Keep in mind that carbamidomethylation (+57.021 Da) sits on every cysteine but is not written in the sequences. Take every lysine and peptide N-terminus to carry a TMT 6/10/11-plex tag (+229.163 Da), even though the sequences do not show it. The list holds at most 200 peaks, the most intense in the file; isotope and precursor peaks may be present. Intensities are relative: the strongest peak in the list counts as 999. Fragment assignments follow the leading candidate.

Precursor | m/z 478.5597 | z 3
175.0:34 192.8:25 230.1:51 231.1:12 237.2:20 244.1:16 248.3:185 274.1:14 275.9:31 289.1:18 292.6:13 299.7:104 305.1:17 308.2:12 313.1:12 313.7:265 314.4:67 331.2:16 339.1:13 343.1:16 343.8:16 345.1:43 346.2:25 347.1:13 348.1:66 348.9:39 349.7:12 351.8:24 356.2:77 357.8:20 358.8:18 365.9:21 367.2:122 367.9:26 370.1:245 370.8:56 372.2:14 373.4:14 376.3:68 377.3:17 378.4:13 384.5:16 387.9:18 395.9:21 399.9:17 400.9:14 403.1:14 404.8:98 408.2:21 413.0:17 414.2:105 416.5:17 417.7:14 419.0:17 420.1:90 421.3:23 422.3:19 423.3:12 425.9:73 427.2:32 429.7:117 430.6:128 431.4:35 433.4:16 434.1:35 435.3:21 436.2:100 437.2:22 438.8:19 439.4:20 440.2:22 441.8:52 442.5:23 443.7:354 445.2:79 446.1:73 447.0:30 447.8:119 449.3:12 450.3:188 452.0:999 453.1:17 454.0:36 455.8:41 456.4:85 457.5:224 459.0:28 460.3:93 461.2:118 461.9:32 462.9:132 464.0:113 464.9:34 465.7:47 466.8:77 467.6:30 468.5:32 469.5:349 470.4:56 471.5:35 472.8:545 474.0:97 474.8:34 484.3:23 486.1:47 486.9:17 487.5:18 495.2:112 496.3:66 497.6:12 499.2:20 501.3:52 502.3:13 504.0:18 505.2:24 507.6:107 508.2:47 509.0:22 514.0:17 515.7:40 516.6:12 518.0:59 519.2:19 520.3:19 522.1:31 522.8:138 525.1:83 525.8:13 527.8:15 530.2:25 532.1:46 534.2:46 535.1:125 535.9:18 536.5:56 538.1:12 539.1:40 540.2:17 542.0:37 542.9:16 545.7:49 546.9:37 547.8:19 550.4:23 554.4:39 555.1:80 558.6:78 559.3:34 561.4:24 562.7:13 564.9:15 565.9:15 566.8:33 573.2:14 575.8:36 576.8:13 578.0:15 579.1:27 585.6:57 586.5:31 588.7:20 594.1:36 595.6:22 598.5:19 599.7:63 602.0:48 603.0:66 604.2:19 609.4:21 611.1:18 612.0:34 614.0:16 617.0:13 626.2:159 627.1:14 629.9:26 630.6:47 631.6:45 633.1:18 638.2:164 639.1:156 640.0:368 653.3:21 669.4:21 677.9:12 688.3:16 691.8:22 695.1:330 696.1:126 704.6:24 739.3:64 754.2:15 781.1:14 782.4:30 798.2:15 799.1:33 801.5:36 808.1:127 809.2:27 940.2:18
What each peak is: 175.0 y1 | 248.3 b2²⁺ | 313.7 b3²⁺ | 367.2 b1 | 370.1 b4²⁺ | 404.8 y6²⁺ | 420.1 y3 | 421.3 y3 iso1 | 450.3 b5²⁺ | 461.2 y7-H2O²⁺ | 472.8 parent-H2O³⁺ | 495.2 b2 | 507.6 b6²⁺ | 525.1 y8-H2O²⁺ | 535.1 y4 | 535.9 y4 iso1 | 626.2 b3 | 627.1 b3 iso1 | 695.1 y5 | 696.1 y5 iso1 | 739.3 b4 | 808.1 y6 | 809.2 y6 iso1
Peptide: HQMLCDMNR - firm, 99%
Modified residues: only the fixed ones
Chemical formula: C54[13C]4H97N18[15N]O17S3
Theoretical neutral mass: 1432.6577 Da
Mass error: -0.3 ppm
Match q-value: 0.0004
Taxon: Mus musculus

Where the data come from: The sample under study is from Mus musculus. Proteins were cut into peptides with trypsin. The experiment used CID for fragmentation. The fragment scans are low resolution (about ±0.5 m/z).